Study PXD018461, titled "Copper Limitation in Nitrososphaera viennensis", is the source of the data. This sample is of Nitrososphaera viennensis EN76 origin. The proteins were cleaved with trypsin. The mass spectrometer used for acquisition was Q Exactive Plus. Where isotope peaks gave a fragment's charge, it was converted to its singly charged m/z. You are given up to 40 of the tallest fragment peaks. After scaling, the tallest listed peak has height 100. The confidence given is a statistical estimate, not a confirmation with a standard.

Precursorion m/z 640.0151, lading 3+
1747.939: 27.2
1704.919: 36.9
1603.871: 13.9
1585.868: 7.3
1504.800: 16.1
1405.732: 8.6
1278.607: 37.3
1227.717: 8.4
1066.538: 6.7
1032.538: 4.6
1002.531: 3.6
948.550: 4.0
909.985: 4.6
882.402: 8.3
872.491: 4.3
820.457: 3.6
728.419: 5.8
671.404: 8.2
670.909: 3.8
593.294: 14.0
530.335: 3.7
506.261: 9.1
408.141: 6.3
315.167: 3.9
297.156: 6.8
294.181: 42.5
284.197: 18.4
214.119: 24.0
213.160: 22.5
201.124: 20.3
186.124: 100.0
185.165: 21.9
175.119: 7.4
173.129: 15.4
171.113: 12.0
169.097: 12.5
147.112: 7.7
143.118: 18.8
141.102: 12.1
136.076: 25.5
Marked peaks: y(1) 147.112 | internal VT-28 173.129 | a(2) 186.124 | internal VT 201.124 | b(2) 214.119 | y(2) 294.181 | b(3) 315.167 | y(4) 506.261 | y(5) 593.294 | y(7) 820.457 | y(8) 948.550 | y(12) 1405.732 | y(13) 1504.800 | y(14)-18 1585.868 | y(14) 1603.871 | y(15) 1704.919
Rank 1: NVTVVNDIDKVKSPDFK (confident)
Mods: none
Formula: C85H140N22O28
Explained intensity: 53%
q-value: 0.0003
From protein: Cobalamin biosynthesis protein (cbiG, A0A060HM26)
Species: Nitrososphaera viennensis
Observed mass: 1917.023 Da
Residues whose order the peaks leave open: N1-V2, N6-D9, V11-K12, P14-D15